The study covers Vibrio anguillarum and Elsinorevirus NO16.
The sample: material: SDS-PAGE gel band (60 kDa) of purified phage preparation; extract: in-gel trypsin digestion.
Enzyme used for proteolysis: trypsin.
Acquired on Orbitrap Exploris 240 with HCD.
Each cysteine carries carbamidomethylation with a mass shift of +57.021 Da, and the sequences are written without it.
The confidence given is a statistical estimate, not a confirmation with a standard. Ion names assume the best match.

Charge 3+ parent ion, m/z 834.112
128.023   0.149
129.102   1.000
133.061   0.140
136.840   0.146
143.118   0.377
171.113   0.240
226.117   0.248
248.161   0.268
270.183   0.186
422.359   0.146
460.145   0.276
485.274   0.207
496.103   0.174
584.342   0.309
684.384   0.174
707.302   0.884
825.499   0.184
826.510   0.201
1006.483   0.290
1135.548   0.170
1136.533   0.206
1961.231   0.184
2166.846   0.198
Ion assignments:
- 248.161: y2
- 707.302: y6
- 1006.483: y9
- 1135.548: y10
- 171.113: b2
- 485.274: b5
- 584.342: b6
- 825.499: b9
- 129.102: y1-H2O
- 143.118: a2
- 270.183: int(AVV)
Best match: GIDKAVVAAVEALKELSVPCSDTK [90%]
PTMs: only the fixed ones; Molecular formula: C108H186N28O37S; Calculated monoisotopic mass: 2499.3254 Da; Intensity explained: 65%; Backbone bonds with an ion: 8 of 23; Order not fixed by the main ion series: G1-I2, D3-A5, V7-A9, V10-K14, L16-V18, P19-D22, T23-K24